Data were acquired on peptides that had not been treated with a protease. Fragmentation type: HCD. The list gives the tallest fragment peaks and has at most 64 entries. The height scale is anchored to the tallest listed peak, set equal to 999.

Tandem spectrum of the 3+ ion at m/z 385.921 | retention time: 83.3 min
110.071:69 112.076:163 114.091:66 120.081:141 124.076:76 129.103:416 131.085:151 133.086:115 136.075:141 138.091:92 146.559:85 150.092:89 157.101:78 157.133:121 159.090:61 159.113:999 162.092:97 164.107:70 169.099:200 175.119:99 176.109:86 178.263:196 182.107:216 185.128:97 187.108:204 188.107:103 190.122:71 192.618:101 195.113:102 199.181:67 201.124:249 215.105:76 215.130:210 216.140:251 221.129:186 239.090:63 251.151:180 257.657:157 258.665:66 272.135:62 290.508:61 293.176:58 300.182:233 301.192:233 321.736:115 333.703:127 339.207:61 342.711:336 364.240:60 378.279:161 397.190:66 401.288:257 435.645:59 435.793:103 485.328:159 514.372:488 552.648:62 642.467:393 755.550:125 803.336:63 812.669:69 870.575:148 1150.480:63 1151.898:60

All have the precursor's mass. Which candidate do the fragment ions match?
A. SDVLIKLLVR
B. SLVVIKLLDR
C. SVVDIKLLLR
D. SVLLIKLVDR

Choice C, SVVDIKLLLR. Matched b and y ions by option: 1 for A, 3 for B, 11 for C and 4 for D.

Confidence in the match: 0.99
Fragment assignments: a2 = 159.113 | b2-18 = 169.099 | y1 = 175.119 | b2 = 187.108 | y5^2+ = 321.736 | y6^2+ = 378.279 | y3 = 401.288 | y7^2+ = 435.793 | y8^2+ = 485.328 | y4 = 514.372 | y5 = 642.467 | y6 = 755.550 | y7 = 870.575